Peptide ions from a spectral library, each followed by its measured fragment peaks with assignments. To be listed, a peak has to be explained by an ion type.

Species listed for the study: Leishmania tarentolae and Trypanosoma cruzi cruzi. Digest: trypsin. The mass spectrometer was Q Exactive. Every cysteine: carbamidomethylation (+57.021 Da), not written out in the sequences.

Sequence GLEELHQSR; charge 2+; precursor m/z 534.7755
-----
  84.05 3 "imm(E-H2O)"
  86.10 42 "imm(L/I)"
  102.06 19 "imm(E)"
  110.07 11 "imm(H)"
  143.12 100 "a(2)"
  171.11 50 "b(2)"
  175.12 9 "y(1)"
  241.08 4 "EE-H2O internal"
  259.09 15 "EE internal"
  262.15 12 "y(2)"
  266.13 3 "HQ internal"
  300.16 15 "b(3)"
  390.21 22 "y(3)"
  429.20 7 "b(4)"
  510.24 3 "y(4)-NH3"
  527.27 50 "y(4)"
  640.35 23 "y(5)"
  769.39 20 "y(6)"
  880.42 4 "y(7)-H2O"
  898.44 26 "y(7)"
-----
Estimated confidence: 99%